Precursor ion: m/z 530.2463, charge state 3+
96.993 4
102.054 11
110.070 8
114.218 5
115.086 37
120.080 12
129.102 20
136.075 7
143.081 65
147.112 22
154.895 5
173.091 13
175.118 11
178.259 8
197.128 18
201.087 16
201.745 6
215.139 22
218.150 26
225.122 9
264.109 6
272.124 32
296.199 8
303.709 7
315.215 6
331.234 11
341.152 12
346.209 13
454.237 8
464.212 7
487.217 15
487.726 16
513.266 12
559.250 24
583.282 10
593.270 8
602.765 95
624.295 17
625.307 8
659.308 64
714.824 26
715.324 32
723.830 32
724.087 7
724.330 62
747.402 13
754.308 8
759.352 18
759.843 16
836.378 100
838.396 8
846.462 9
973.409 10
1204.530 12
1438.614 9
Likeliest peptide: AAELSGSHPDYN[Deamidated]QAK, very likely
PTMs: deamidation on N12
Calculated monoisotopic mass: 1587.7165 Da
Mass error: +0.3 ppm
Backbone bonds with an ion: 11 of 14
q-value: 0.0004
Ions assigned: 102.054 imm E, 110.070 imm H, 115.086 a2, 129.102 y1-18, 136.075 imm Y, 143.081 b2, 147.112 y1, 173.091 int. AE-28, 201.087 int. AE, 218.150 y2, 272.124 b3, 346.209 y3, 454.237 b5-18, 487.217 y8^2, 559.250 y10^2, 602.765 y11^2, 624.295 y5, 659.308 y12^2, 714.824 y13-18^2, 715.324 y13-17^2, 723.830 y13^2, 759.352 y14^2, 836.378 y7, 1204.530 y11

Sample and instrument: Sample conditions: organism: Saccharomyces cerevisiae. Proteolysis: trypsin. Frag. method: HCD.